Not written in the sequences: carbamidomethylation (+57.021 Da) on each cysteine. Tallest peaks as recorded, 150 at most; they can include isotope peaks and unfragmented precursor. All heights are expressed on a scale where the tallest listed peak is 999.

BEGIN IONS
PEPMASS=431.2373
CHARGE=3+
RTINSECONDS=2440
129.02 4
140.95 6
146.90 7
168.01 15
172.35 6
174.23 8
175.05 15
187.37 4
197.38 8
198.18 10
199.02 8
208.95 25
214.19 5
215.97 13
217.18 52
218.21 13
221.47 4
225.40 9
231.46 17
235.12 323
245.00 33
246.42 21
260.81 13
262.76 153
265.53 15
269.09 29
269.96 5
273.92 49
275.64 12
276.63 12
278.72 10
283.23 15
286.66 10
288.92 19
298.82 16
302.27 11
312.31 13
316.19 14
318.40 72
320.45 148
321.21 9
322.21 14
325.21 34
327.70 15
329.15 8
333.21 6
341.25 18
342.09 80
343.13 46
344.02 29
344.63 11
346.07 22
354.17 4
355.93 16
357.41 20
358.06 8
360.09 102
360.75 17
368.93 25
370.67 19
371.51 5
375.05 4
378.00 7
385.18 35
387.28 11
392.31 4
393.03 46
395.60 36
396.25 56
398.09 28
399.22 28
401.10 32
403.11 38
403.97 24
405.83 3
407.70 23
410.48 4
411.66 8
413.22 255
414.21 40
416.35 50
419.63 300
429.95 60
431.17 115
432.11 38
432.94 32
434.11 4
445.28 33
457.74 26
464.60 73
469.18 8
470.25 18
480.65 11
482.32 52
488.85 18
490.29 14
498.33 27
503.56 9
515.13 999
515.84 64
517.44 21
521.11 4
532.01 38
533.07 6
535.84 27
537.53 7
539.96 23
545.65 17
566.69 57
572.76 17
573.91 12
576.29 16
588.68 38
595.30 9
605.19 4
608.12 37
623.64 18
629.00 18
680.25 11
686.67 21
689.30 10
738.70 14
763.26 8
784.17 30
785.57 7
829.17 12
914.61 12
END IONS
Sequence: DFDEVLKQLGK
Probability correct: 0.90
Modifications: none | Error: +6.3 ppm | Backbone bonds with an ion: 4 of 10 | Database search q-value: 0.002 | Source protein: Large ribosomal subunit protein bL25 (rplY, A0A2T5IE17) | Protein's organism: Trichococcus patagoniensis | Observed mass: 1290.690 Da | Stretches of unproven order: D1-F2, V5-K7, Q8-K11
Fragment annotation: 515.13 y9++, 235.12 a2, 262.76 y7+++, 360.09 b3-H2O or b6++, 445.28 y4, 457.74 y8++

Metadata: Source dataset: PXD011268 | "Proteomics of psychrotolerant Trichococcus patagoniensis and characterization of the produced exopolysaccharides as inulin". The sample is from Trichococcus patagoniensis. The sample: strain: DSM 18806T; material: cells; treatment: growth at 0 °C; extract: French press lysate, in-gel tryptic digest; fraction: gel slice c. Proteolysis was carried out with trypsin. Setup: LTQ Orbitrap, CID. Fragments were measured at unit resolution, so match them within 0.5 m/z.